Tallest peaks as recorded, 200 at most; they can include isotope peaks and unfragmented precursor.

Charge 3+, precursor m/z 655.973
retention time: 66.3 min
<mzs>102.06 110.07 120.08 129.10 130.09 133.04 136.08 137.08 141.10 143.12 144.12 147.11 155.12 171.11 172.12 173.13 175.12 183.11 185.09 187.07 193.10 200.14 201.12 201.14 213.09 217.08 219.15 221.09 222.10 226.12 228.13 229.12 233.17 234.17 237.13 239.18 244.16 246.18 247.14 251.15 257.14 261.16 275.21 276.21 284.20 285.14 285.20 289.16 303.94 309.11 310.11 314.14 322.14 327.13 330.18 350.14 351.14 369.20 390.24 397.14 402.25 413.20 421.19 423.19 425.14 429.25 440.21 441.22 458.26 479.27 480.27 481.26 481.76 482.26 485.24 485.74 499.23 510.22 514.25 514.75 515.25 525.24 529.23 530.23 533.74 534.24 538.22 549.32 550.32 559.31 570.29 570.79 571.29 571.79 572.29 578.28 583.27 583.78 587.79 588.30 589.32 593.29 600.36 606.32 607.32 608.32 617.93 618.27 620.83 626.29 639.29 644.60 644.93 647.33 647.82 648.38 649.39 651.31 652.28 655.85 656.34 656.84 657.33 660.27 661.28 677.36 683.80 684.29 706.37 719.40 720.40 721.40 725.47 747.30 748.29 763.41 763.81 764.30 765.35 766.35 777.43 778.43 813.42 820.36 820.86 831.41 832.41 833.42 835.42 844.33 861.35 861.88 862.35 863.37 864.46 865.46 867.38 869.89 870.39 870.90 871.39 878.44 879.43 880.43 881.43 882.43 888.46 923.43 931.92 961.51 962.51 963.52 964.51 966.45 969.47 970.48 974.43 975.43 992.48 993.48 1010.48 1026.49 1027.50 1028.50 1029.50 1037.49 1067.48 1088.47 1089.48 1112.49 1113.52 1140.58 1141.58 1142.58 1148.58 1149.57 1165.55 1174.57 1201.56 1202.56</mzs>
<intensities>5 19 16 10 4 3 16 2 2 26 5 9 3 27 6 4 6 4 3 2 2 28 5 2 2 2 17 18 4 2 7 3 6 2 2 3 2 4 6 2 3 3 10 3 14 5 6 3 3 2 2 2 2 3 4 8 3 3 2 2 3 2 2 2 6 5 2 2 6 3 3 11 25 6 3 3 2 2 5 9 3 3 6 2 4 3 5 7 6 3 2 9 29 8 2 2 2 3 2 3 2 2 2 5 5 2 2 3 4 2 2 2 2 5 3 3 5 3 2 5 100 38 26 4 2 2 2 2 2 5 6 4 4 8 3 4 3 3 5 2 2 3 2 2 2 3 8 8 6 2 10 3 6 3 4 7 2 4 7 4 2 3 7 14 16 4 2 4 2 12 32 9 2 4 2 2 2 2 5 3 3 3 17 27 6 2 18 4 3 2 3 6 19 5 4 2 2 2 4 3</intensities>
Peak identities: 175.12 -> y1, 369.20 -> y3, 529.23 -> y4, 660.27 -> y5, 747.30 -> y6, 861.35 -> y7, 974.43 -> y8, 1088.47 -> y9, 1201.56 -> y10, 869.89 -> y15^2, 228.13 -> b2, 765.35 -> b7, 878.44 -> b8, 992.48 -> b9, 844.33 -> y7-17, 200.14 -> a2, 110.07 -> imm. H, 133.04 -> imm. C(cam), 201.14 -> a2+i, 530.23 -> y4+i, 766.35 -> b7+i, 862.35 -> y7+i, 870.39 -> y15^2+i, 870.90 -> y15^2+2i, 975.43 -> y8+i, 993.48 -> b9+i, 1089.48 -> y9+i, 1202.56 -> y10+i
Putative peptide: NIDDGHIININSMC(cam)GHR - 0.90
Calculated mass: 1964.8945 Da; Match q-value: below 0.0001; Species: Mus musculus; Neutral mass: 1964.897 Da; Order not shown by the fragments: N1-I2, D3-I7, G15-H16
Further peaks fit a co-eluting peptide: AVLFC(cam)LSEDKK/2 at m/z 655.35, with 147.11 -> y1, 171.11 -> b2, 275.21 -> y2, 284.20 -> b3, 390.24 -> y3, 719.40 -> y6, 1026.49 -> y8

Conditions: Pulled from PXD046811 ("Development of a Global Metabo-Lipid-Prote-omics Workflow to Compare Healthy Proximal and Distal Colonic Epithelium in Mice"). The analysed material came from Mus musculus. Sample details: genotype: wild type; health: healthy. Enzyme used for proteolysis: trypsin. MS/MS on Q Exactive HF-X, fragmentation by HCD.